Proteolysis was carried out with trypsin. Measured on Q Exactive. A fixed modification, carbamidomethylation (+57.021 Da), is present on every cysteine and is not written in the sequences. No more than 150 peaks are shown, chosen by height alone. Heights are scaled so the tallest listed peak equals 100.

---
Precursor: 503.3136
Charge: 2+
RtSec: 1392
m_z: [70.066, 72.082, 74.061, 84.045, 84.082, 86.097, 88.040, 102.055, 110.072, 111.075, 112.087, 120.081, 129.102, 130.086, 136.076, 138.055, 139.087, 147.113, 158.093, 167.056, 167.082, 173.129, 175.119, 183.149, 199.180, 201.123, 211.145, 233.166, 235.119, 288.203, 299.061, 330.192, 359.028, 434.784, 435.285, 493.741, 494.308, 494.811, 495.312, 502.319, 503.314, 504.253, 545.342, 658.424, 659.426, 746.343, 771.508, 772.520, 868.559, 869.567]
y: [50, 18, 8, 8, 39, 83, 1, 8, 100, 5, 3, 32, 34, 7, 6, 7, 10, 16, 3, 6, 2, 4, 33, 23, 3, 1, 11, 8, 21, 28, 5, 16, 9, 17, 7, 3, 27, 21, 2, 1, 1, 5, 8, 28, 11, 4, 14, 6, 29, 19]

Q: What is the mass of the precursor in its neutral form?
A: The m/z less the proton mass (1.00728), all multiplied by 2, is 1004.613 Da.

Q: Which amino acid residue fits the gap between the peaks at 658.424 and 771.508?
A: A gap of 113.084 fits leucine or isoleucine (L/I), residue mass 113.084.

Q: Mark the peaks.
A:
70.066 imm(P)
84.045 imm(E-H2O)
84.082 imm(K-NH3)
86.097 imm(L/I)
102.055 imm(E)
110.072 imm(H)
111.075 imm(H) isotope
112.087 imm(R-NH3)
158.093 y1-NH3
175.119 y1
183.149 int PI-CO
211.145 int PI
235.119 b2
288.203 y2
330.192 b3-H2O
434.784 y7²⁺
435.285 y7²⁺ isotope
494.308 precursor-H2O²⁺
494.811 precursor-H2O²⁺ isotope
495.312 precursor-H2O²⁺ 2nd isotope
503.314 precursor²⁺
545.342 y4
658.424 y5
659.426 y5 isotope
771.508 y6
868.559 y7
869.567 y7 isotope

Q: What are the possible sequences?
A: HPIIKELR (very high)

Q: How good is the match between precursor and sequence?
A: The m/z calculates to 503.3138, so the error is -0.4 ppm.

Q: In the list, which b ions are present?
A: b2.